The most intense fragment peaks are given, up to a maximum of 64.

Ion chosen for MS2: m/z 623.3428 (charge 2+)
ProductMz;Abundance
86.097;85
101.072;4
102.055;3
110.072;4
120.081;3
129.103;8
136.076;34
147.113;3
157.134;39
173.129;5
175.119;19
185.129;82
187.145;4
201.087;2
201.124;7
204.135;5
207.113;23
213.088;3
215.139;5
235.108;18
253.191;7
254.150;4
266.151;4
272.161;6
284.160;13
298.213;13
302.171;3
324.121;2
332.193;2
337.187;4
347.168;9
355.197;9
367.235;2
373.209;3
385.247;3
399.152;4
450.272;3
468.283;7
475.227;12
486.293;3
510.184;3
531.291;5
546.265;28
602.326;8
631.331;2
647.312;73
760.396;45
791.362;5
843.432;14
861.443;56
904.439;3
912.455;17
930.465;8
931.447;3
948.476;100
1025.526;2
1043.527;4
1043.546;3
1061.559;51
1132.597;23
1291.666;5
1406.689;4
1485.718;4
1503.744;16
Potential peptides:
1. IALSTLTAQGDR: 99%
Modifications: none
Calculated monoisotopic mass: 1244.6725 Da
Matched intensity: 77%
Backbone bonds with an ion: 10 of 11
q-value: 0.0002
Peak annotations:
Imm-L/I	86.097
Imm-Q	101.072
a2	157.134
internal-LS-28	173.129
y1	175.119
b2	185.129
internal-TL-28	187.145
internal-LS	201.124
internal-TL	215.139
internal-ALS-18	254.150
internal-ALS	272.161
internal-LST-18	284.160
b3	298.213
internal-LST	302.171
y3	347.168
b4-18	367.235
internal-ALST	373.209
b4	385.247
b5-18	468.283
y4	475.227
b5	486.293
y5	546.265
y6	647.312
y7	760.396
y8-18	843.432
y8	861.443
y9-18	930.465
y9-17	931.447
y9	948.476
y10-18	1043.546
y10	1061.559
y11	1132.597

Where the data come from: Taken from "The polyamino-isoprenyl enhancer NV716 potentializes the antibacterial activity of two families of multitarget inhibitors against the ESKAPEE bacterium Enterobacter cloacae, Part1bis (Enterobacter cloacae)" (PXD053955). The sample analysed here came from Enterobacter cloacae. Experimental condition: strain: ATCC 23355; material: cell lysate; extract: streptavidin enrichment of click-labelled proteins. Digestion was done with trypsin. Measured on Q Exactive Plus. The peak lists were processed by MaxQuant, which moves fragments of known charge to their 1+ m/z.